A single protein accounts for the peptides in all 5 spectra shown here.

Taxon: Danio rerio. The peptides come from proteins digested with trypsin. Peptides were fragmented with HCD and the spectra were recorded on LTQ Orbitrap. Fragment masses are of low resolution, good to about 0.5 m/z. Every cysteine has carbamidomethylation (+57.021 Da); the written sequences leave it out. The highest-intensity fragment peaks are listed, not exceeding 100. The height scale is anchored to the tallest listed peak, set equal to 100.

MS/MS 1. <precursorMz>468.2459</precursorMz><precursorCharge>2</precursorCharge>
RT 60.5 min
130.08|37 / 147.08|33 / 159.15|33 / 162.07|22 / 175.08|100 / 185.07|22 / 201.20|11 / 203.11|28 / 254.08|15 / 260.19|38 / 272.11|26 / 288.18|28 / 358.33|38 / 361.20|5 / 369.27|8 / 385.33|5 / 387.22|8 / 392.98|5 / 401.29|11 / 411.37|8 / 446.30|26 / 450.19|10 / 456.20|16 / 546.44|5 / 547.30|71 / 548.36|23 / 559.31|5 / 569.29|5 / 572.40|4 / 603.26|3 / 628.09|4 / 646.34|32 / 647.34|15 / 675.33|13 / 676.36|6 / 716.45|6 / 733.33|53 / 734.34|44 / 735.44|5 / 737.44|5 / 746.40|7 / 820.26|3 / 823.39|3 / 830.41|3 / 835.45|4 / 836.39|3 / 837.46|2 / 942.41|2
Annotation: y1-NH3 130.08, y1 147.08, W immonium 159.15, a2 175.08, b2-H2O 185.07, b2 203.11, y2 260.19, b3-H2O 272.11, y6-H2O²⁺ 358.33, a4 361.20, y3 446.30, y4 547.30, y4 13C 548.36, y5 646.34, y5 13C 647.34, y6-NH3 716.45, y6 733.33
Peptide candidates:
1. DSSVTWLK [99%]

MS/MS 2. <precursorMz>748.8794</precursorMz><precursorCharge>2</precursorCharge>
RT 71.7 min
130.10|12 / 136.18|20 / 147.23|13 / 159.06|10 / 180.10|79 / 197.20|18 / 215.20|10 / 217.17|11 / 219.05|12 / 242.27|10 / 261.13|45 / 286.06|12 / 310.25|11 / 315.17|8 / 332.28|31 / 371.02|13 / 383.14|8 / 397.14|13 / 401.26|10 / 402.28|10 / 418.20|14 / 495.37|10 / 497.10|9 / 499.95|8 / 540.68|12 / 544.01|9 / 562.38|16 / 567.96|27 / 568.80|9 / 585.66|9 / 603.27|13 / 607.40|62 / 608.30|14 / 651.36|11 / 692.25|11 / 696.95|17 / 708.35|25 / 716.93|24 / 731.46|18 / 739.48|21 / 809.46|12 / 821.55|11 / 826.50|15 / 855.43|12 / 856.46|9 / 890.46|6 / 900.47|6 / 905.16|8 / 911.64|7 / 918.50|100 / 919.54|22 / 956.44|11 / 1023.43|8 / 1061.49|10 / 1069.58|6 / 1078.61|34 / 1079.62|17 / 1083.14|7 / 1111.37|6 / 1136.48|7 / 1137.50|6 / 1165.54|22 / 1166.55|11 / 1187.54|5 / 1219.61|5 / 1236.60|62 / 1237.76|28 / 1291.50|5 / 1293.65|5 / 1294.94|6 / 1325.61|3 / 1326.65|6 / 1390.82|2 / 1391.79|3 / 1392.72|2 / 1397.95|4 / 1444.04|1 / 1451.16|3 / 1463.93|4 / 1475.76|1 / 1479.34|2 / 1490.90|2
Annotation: y1-NH3 130.10, Y immonium 136.18, y1 147.23, b2 261.13, y2 310.25, b3-NH3 315.17, b3 332.28, y3 397.14, b4-H2O 401.26, y5 607.40, y5 13C 608.30, y12²⁺ 692.25, y6 708.35, y7 821.55, b8 890.46, y8-H2O 900.47, y8 918.50, y8 13C 919.54, y9-NH3 1061.49, y9 1078.61, y9 13C 1079.62, y10 1165.54, y10 13C 1166.55, b11 1187.54, y11-NH3 1219.61, y11 1236.60, y11 13C 1237.76
Peptide candidates:
1. IM[+15.9949]ASCPLTPLSYK [99%]

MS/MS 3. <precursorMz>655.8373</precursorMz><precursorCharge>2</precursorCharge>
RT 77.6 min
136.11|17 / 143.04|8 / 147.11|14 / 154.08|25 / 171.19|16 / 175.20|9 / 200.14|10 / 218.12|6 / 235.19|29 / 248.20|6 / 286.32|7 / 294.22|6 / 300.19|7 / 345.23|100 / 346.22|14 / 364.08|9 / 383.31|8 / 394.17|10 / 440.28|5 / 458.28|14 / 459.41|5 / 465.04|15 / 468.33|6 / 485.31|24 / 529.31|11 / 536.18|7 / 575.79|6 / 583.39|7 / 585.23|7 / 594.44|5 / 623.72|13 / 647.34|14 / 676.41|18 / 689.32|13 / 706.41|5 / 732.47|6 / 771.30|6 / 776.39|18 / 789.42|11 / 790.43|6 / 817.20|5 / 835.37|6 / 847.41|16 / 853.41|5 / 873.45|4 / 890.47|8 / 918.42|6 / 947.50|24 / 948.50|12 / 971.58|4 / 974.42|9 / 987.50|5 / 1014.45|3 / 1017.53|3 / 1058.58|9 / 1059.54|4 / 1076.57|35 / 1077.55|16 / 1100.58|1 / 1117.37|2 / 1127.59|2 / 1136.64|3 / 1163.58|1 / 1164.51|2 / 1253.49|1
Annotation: y1 147.11, b2 235.19, y2 248.20, y3 345.23, b3 364.08, y4-H2O 440.28, y4 458.28, y4 13C 459.41, y5 529.31, y6 676.41, y7 789.42, y7 13C 790.43, b8-H2O 835.37, b8 853.41, y8-NH3 873.45, y8 890.47, y9 947.50, y9 13C 948.50, y10-H2O 1058.58, y10 1076.57, y10 13C 1077.55, a11 1136.64, b11 1164.51
Peptide candidates:
1. SM[+15.9949]EGTLFAIPTK [99%]

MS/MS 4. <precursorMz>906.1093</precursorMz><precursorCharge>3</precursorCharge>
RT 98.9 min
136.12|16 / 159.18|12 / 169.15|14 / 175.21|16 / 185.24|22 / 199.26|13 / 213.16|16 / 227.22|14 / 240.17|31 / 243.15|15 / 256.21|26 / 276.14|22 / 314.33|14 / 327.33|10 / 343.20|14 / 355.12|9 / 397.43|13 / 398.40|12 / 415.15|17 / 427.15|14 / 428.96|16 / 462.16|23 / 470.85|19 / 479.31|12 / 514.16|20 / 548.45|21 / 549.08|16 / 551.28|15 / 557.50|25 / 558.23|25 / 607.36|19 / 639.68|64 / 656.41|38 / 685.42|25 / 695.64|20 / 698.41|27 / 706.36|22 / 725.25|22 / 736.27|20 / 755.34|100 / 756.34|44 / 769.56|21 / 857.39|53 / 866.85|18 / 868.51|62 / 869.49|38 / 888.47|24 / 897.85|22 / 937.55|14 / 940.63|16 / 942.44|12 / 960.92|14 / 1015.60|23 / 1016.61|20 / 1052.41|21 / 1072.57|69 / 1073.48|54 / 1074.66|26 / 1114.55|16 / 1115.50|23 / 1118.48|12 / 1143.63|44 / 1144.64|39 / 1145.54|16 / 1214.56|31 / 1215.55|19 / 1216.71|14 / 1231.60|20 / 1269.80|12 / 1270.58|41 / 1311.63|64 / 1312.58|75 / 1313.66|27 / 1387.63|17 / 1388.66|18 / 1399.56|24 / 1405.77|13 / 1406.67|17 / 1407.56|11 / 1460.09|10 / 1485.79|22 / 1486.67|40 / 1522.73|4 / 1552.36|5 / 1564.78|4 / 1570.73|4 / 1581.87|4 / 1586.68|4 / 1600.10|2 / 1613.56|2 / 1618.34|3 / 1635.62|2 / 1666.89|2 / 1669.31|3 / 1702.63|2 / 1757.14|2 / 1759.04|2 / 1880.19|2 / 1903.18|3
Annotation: Y immonium 136.12, y1 175.21, y2 276.14, y4 551.28, y12²⁺ 656.41, y5 698.41, y6 755.34, y6 13C 756.34, b8 857.39, y7 868.51, y7 13C 869.49, y8 or y20²⁺ 1015.60, y9 1072.57, y9 13C 1073.48, b11-H2O 1114.55, b11-NH3 1115.50, y10 1143.63, y10 13C 1144.64, y11 1214.56, y11 13C 1215.55, b12 1231.60, y12 1311.63, b14-H2O 1387.63, b14 1405.77, y14 1485.79, y17 1759.04
Peptide candidates:
1. YASHNNGITSSVSSPAAGFIGFQFTR [99%]

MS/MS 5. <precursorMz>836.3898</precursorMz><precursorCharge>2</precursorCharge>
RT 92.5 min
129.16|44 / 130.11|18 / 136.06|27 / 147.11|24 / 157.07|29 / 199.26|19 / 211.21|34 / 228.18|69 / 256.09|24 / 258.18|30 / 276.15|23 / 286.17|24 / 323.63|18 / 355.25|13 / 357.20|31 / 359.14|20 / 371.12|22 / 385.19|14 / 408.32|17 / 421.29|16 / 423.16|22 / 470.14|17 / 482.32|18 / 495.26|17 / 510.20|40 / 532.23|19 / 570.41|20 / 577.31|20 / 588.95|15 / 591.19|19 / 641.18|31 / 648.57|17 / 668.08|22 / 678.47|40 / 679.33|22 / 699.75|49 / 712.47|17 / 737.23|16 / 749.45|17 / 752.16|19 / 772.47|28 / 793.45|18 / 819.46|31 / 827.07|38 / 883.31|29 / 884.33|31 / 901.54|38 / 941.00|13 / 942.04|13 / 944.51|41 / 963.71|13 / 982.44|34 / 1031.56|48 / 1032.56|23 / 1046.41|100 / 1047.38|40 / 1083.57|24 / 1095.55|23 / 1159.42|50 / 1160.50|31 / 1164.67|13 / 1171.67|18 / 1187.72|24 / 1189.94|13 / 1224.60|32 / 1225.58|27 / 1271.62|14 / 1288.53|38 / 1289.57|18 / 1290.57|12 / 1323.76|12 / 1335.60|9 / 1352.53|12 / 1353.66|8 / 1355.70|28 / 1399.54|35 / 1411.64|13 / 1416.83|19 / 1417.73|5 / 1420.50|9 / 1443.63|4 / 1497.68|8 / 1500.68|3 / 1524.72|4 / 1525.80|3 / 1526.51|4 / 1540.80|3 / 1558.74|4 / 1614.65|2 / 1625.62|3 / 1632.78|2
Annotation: a2 129.16, Y immonium 136.06, y1 147.11, b2 157.07, a3 228.18, b3 256.09, y2-H2O 258.18, y2 276.15, y3 423.16, b5-H2O 495.26, y4 510.20, y5 641.18, y12-H2O²⁺ 749.45, precursor-H2O²⁺ 827.07, y7 883.31, b9 1031.56, b9 13C 1032.56, y8 1046.41, y8 13C 1047.38, y9 1159.42, y9 13C 1160.50, y10 1288.53, y10 13C 1289.57, y11-NH3 1399.54, y13 1614.65
Peptide candidates:
1. GVVQELYNQMSM[+15.9949]EK [99%]

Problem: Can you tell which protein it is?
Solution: Apolipoprotein B-100 (apoba, A0A8N7T7N7).